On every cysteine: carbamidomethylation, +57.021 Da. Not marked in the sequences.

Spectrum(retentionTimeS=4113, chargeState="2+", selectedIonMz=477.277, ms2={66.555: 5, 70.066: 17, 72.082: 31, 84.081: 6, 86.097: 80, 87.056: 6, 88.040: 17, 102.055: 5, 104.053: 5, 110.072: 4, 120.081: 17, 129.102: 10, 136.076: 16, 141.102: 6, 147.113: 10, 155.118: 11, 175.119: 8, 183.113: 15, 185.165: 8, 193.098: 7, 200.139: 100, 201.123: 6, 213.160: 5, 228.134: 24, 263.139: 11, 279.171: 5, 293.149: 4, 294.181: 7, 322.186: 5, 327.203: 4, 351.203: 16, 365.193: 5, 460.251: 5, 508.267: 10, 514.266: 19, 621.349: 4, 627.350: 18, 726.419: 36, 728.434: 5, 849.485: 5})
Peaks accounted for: imm(V) 72.082, imm(K-NH3) 84.081, imm(L/I) 86.097, a1 87.056, imm(F) 120.081, y1-H2O 129.102, imm(Y) 136.076, y1 147.113, internal IV-CO 185.165, a2 200.139, internal IV 213.160, b2 228.134, y2 294.181, b3 327.203, y3 351.203, y4 514.266, y5 627.350, y6 726.419
Top hit: NIVLYGFK
Match probability: 99%
Elemental formula: C47H72N10O11; Matched intensity: 71%; Bonds covered: 6 of 7; Protein's organism: Giardia intestinalis; Neutral mass: 952.539 Da; Residues whose order the peaks leave open: N1-I2

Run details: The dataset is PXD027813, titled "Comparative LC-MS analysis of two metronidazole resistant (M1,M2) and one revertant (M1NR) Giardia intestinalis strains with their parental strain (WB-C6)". Organism of origin: Giardia lamblia ATCC 50803. The sample: material: trophozoite cells; medium: TYI-S-33; strain: WB-C6; genotype: parental, metronidazole sensitive. Enzyme: trypsin. Which instrument and fragmentation? Q Exactive Plus and HCD.